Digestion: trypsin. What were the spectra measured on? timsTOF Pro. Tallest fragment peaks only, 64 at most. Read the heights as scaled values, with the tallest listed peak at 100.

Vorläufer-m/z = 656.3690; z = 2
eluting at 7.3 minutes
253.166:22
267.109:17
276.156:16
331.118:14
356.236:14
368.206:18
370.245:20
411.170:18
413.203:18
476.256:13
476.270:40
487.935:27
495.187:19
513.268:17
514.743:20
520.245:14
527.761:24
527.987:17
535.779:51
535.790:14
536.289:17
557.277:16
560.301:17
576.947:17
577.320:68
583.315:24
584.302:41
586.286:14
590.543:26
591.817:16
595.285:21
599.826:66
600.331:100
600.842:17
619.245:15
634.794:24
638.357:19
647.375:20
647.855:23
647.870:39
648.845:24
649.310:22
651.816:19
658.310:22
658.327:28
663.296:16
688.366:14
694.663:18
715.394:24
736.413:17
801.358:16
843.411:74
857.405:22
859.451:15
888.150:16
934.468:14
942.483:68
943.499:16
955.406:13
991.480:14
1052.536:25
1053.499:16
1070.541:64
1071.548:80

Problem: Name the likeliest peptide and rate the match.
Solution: LKQVEHTLSEK
Probability: 99%
Competing matches: none close

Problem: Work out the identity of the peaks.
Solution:
* 276.16 = y2
* 370.25 = b3
* 476.27 = y4
* 535.78 = y9(2+)
* 577.32 = y5
* 583.32 = b10(2+)
* 599.83 = y10(2+)
* 647.86 = precursor-NH3(2+)
* 942.48 = y8
* 1052.54 = y9-H2O
* 1070.54 = y9
* 1071.55 = y9 iso1

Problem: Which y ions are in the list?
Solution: y2, y4, y5, y8, y9 and y10.

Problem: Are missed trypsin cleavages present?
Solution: 1, located after K2.

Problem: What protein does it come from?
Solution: cAMP-dependent protein kinase (EDS130_LOCUS19666, A0A814NP79, Adineta ricciae), residues 91 to 101; number of other genes with the same peptide: 8.